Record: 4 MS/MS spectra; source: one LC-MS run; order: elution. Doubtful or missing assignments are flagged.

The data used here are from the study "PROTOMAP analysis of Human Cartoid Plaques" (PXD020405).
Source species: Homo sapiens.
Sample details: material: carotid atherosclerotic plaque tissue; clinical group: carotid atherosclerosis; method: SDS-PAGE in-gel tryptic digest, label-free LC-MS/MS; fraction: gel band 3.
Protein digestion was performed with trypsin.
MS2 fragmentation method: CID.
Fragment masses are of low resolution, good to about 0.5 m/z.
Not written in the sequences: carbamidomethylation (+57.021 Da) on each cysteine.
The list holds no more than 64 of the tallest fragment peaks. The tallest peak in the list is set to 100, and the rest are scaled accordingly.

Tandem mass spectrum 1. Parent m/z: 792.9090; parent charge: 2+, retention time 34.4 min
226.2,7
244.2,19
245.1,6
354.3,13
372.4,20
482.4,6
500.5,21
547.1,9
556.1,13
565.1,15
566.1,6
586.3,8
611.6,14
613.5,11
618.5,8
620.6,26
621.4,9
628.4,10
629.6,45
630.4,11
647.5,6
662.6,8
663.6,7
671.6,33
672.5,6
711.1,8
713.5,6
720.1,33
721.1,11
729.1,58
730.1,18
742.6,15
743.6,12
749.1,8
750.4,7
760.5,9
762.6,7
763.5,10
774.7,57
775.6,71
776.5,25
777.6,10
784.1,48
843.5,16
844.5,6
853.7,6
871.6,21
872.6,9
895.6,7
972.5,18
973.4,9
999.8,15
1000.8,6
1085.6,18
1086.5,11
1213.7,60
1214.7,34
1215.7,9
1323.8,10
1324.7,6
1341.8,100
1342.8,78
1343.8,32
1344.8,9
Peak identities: 226.2 y2-H2O; 244.2 y2; 354.3 y3-H2O; 372.4 y3; 482.4 y4-H2O; 500.5 y4; 556.1 y9-H2O++; 565.1 y9++; 586.3 b5; 613.5 y5; 620.6 y10-H2O++; 629.6 y10++; 671.6 b11++; 720.1 b12++; 742.6 y6; 784.1 precursor-H2O++; 843.5 b7; 844.5 b7 M+1; 853.7 y7-H2O; 871.6 y7; 872.6 y7 M+1; 972.5 b8; 973.4 b8 M+1; 999.8 y8; 1000.8 y8 M+1; 1085.6 b9; 1086.5 b9 M+1; 1213.7 b10; 1214.7 b10 M+1; 1323.8 b11-H2O; 1341.8 b11; 1342.8 b11 M+1
Sequences that fit:
1. (-17.03)-QTDEEKEELKKPK - 0.99
Species: Homo sapiens

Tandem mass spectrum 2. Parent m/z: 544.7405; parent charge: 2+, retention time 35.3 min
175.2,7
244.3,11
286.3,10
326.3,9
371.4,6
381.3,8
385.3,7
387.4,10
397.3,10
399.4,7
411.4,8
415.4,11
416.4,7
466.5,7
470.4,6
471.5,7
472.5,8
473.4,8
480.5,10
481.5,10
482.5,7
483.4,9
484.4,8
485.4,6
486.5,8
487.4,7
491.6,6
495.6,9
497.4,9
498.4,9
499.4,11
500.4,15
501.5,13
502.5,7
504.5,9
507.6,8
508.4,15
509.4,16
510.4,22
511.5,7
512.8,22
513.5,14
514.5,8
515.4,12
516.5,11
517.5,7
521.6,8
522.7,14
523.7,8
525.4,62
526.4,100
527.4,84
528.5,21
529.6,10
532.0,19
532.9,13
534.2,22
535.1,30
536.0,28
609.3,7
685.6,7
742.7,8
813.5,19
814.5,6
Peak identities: 381.3 y3; 471.5 y8++; 609.3 y5; 813.5 y7; 814.5 y7 M+1
Sequences that fit:
1. M(+15.99)QGFVESM(+15.99)K - 0.90
Species: Homo sapiens

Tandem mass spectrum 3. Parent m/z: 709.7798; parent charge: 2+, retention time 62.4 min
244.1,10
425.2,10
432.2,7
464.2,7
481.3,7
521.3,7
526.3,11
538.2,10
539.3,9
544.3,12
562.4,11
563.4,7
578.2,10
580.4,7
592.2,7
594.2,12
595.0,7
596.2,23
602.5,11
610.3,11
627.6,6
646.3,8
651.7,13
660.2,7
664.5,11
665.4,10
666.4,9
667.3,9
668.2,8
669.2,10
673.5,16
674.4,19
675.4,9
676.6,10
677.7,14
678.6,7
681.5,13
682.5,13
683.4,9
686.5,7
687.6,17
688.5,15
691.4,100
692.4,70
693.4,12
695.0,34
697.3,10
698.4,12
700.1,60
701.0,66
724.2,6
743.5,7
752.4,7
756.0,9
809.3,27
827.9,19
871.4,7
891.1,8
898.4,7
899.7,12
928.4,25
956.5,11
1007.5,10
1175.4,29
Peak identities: 244.1 y2; 464.2 b4-NH3; 481.3 b4; 580.4 y6-H2O; 592.2 b5-H2O; 610.3 b5; 695.0 y7; 701.0 precursor-H2O++; 724.2 b7; 752.4 y8; 809.3 y9; 1007.5 y11-H2O; 1175.4 b12
Sequences that fit:
1. DMM(+15.99)SEGGPPGAEPQ - 0.50
2. DM(+15.99)MSEGGPPGAEPQ - 0.40
Same sequence; the site is what is uncertain.
Species: Homo sapiens

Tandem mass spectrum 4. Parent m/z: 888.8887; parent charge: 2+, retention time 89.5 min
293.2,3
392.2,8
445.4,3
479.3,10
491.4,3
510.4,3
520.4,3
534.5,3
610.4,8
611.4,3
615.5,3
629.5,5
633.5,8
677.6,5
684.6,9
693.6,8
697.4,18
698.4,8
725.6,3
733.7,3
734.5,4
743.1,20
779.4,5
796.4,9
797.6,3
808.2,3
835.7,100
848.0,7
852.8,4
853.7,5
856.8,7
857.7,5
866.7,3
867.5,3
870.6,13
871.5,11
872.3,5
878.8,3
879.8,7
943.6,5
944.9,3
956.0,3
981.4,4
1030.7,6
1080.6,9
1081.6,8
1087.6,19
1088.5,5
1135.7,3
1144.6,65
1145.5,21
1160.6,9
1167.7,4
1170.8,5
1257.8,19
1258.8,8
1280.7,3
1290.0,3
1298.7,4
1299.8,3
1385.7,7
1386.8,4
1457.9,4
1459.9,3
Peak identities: 293.2 b2; 392.2 y3; 479.3 y4; 520.4 b4; 610.4 y5; 611.4 y5 M+1; 615.5 b5-H2O; 629.5 y12++; 633.5 b5; 684.6 y13-H2O++; 697.4 y6; 698.4 y6 M+1; 743.1 y14++; 779.4 y7-NH3; 796.4 y7; 797.6 y7 M+1; 943.6 y8; 981.4 b9; 1030.7 y9; 1080.6 b10; 1087.6 y10; 1088.5 y10 M+1; 1144.6 y11; 1145.5 y11 M+1; 1167.7 b11; 1257.8 y12; 1258.8 y12 M+1; 1280.7 b12-H2O; 1298.7 b12; 1299.8 b12 M+1
Sequences that fit:
1. YEVQLGGSM(+15.99)VSMSGCR - 0.99
Species: Homo sapiens